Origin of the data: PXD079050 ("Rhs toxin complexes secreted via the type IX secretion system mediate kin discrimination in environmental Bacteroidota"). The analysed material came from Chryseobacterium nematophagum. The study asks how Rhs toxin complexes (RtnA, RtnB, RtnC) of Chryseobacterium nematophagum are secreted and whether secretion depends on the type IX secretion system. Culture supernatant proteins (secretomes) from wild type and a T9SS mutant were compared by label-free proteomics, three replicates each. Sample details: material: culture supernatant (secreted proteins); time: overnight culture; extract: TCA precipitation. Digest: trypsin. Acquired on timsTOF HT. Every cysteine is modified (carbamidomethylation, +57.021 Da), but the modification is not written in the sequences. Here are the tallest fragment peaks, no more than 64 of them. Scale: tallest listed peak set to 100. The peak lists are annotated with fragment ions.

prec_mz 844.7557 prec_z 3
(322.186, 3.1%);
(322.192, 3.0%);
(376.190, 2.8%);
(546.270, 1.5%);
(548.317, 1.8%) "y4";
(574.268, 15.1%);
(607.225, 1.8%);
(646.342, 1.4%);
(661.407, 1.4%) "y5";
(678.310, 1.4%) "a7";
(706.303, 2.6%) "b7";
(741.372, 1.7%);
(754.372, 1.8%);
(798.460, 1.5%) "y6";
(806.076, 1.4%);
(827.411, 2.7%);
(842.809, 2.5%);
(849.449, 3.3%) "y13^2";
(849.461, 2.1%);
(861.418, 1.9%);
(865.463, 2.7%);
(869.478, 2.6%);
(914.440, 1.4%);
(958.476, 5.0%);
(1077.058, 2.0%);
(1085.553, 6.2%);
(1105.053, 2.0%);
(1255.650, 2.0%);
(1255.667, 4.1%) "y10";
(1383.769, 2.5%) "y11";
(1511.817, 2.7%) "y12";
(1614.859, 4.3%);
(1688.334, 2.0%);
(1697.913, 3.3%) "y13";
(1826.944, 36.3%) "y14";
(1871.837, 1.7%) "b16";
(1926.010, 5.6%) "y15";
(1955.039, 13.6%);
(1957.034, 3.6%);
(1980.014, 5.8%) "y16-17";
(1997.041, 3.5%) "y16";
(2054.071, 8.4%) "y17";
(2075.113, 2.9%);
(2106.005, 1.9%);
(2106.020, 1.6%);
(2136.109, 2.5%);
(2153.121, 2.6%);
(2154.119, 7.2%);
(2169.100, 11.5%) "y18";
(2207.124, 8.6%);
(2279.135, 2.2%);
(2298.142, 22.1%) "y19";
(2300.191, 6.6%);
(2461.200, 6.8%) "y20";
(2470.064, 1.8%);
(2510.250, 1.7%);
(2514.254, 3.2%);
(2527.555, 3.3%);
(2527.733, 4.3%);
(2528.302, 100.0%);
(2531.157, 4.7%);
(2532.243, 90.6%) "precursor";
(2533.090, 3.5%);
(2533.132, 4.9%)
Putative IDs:
1. AYEDGAVEWQKPISCHLYPIR | 0.99
Formula: C115H170N30O33S; Theoretical neutral mass: 2531.2267 Da; Bonds covered: 14 of 20; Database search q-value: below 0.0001; Protein: DUF3109 family protein (D1631_06495, A0A3M7TDM1); Protein's organism: Chryseobacterium nematophagum; Precursor neutral mass: 2531.245 Da; Residues whose order the peaks leave open: P12-C15, Y18-R21